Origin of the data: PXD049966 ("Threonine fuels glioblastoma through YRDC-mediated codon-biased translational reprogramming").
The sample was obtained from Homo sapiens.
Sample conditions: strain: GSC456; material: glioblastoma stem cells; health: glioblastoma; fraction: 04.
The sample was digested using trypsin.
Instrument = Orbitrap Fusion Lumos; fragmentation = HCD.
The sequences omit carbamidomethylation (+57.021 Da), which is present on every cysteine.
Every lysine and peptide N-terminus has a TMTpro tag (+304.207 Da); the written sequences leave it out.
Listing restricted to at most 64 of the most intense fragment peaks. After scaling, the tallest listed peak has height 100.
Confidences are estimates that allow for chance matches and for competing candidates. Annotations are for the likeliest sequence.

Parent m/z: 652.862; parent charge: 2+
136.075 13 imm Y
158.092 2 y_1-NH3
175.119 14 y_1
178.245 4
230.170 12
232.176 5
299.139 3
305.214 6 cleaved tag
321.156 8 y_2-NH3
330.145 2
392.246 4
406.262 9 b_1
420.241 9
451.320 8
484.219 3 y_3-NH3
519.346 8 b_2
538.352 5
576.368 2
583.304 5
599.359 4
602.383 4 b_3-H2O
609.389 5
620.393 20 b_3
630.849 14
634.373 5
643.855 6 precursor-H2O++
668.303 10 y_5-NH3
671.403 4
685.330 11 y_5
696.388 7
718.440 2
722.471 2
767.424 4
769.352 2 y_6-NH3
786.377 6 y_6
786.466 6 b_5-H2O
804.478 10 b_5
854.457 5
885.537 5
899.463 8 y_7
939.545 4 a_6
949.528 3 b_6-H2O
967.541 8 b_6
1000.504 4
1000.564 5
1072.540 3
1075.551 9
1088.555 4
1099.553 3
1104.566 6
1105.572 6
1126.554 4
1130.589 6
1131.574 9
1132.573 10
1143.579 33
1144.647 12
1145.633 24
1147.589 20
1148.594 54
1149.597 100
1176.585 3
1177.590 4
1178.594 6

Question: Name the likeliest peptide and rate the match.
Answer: TLTPSYYR
Probability: 99%

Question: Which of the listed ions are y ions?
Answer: y1, y5, y6 and y7.

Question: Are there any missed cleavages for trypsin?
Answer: No missed cleavages.

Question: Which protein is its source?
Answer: Ras-related protein Rab-18 (RAB18, Q9NP72), residues 72 to 79.